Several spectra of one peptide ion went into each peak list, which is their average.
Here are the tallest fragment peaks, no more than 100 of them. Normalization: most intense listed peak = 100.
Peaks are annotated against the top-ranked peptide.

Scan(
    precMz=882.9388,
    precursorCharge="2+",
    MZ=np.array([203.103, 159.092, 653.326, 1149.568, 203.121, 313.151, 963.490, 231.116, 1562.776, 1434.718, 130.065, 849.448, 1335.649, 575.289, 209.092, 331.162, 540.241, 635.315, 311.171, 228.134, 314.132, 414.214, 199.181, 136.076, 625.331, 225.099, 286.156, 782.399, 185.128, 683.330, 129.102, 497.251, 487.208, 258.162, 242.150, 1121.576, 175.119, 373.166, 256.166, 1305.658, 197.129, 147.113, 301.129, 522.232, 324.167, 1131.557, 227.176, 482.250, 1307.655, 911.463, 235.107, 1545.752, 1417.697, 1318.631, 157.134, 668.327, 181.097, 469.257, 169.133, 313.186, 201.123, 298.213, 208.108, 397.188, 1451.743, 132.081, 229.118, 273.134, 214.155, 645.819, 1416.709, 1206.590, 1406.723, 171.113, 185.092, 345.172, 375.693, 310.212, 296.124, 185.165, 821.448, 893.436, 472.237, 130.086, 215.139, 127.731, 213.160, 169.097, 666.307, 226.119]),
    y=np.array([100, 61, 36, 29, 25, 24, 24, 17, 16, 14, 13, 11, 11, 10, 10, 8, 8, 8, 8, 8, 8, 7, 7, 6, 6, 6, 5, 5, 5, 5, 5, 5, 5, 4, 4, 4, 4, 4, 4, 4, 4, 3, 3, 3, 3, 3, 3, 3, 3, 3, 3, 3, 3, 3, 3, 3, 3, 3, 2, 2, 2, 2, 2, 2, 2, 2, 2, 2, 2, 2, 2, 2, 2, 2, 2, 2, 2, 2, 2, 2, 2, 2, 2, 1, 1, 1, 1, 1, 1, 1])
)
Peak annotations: imm. W (159.092), internal PV-CO (169.133), y2-H2O (185.092), internal PV (197.129), y2 (203.103), b2 (225.099), internal QP (226.119), internal VQ (228.134), internal WV-CO (258.162), internal NW-CO (273.134), internal WV (286.156), internal NW (301.129), internal LPV (310.212), internal PVN (311.171), y3-H2O (313.151), y3-NH3 (314.132), b3 (324.167), y3 (331.162), internal WW-CO (345.172), internal WW (373.166), b7^2+ (375.693), internal WVQ (414.214), internal WWV (472.237), b9^2+ (482.250), internal NWW (487.208), internal PVNW (497.251), b5-H2O (522.232), b5 (540.241), b10^2+ (575.289), a6 (625.331), b6-H2O (635.315), b6 (653.326), b11^2+ (668.327), internal PVNWW (683.330), internal PVNWWV (782.399), a8 (821.448), b8 (849.448), b9 (963.490), a10 (1121.576), b10-H2O (1131.557), b10 (1149.568), a11 (1307.655), b11-NH3 (1318.631), b11 (1335.649), a12 (1406.723), b12-H2O (1416.709), b12-NH3 (1417.697), b12 (1434.718), b13-NH3 (1545.752), b13 (1562.776)
Sequence: HSVSELPVNWWVQPS (0.99)
Elemental formula: C82H117N21O23 | Intensity explained: 75% | Protein's organism: Escherichia coli

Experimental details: The sample originates from Escherichia coli. The spectra were recorded with HCD fragmentation.